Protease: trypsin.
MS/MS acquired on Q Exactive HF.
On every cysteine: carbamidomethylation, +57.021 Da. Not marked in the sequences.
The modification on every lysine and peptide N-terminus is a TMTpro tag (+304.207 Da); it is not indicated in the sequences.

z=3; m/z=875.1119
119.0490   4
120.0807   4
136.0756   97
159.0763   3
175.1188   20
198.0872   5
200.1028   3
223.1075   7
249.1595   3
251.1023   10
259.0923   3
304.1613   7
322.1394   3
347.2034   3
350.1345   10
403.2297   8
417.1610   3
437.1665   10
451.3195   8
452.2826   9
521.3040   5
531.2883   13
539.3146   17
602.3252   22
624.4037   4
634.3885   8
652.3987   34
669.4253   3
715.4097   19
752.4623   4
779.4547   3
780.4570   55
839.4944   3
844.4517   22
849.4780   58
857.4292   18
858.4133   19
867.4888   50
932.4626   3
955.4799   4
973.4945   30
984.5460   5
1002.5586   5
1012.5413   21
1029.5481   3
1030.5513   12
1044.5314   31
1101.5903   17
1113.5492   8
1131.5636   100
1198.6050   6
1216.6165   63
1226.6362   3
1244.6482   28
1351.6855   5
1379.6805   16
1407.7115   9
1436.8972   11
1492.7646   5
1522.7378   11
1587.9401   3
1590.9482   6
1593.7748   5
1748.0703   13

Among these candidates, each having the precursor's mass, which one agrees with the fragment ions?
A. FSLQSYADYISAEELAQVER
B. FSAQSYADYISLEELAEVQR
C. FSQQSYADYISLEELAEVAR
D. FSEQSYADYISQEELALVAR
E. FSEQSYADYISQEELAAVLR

Selected: A, FSLQSYADYISAEELAQVER.

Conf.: almost certain
Marked peaks: 120.0807 immonium F | 136.0756 immonium Y | 159.0763 int SA | 175.1188 y1 | 200.1028 int AQ | 223.1075 int SY-CO | 251.1023 int SY | 259.0923 int EE | 304.1613 y2 | 322.1394 int SYA | 350.1345 int YAD | 403.2297 y3 | 417.1610 int SAEE | 437.1665 int SYAD | 452.2826 b1 | 521.3040 b2-H2O | 531.2883 y4 | 539.3146 b2 | 602.3252 y5 | 624.4037 a3 | 634.3885 b3-H2O | 652.3987 b3 | 715.4097 y6 | 752.4623 a4 | 780.4570 b4 | 839.4944 a5 | 844.4517 y7 | 849.4780 b5-H2O | 867.4888 b5 | 955.4799 y8-H2O | 973.4945 y8 | 1002.5586 a6 | 1012.5413 b6-H2O | 1030.5513 b6 | 1044.5314 y9 | 1101.5903 b7 | 1113.5492 y10-H2O | 1131.5636 y10 | 1198.6050 b8-H2O | 1216.6165 b8 | 1226.6362 y11-H2O | 1244.6482 y11 | 1351.6855 a9 | 1379.6805 b9 | 1407.7115 y12 | 1492.7646 b10 | 1522.7378 y13 | 1593.7748 y14